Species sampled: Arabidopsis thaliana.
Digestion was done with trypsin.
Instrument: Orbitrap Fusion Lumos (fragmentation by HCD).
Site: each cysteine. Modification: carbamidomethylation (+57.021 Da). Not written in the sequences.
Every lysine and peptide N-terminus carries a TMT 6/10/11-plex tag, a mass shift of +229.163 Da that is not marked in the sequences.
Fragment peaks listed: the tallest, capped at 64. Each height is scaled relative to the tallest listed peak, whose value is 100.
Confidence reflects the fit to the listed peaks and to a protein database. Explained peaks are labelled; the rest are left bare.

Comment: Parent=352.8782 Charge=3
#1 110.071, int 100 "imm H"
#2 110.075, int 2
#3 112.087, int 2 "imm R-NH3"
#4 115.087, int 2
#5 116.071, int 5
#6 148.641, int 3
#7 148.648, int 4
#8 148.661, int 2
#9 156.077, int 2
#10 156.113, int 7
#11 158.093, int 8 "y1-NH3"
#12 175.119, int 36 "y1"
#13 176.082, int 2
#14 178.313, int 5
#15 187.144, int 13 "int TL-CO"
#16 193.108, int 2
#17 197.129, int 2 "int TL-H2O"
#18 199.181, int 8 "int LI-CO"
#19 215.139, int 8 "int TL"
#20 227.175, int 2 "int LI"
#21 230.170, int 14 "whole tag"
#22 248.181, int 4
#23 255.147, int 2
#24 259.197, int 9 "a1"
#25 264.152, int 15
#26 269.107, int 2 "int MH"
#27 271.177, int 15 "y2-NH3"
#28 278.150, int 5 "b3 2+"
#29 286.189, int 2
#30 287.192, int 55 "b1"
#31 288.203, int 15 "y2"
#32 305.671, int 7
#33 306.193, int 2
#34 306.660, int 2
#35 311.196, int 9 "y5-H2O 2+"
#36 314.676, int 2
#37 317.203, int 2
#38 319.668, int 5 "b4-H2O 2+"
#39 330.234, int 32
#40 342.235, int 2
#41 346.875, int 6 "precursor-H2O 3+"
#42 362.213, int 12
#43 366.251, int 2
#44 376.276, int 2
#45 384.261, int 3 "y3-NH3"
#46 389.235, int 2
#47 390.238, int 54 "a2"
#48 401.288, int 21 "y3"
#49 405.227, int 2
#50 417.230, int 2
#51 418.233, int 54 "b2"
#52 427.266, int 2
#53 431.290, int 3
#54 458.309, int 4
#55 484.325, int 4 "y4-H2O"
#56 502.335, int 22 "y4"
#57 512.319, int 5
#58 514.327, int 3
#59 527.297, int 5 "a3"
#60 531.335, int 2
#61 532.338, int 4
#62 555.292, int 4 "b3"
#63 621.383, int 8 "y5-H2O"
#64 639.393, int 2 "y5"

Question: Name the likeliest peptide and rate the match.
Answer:
1) GMHTLIR	99%

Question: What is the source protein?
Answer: Uridine/cytidine kinase UKL1, chloroplastic (UKL1, Q9FKS0), residues 286 to 292; it is shared, with other genes numbering 12.

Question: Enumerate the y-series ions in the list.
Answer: y1, y2, y3, y4 and y5.

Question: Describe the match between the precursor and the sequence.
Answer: Expected m/z 352.8777; deviation +1.4 ppm.

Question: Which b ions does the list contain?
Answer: b1, b2 and b3.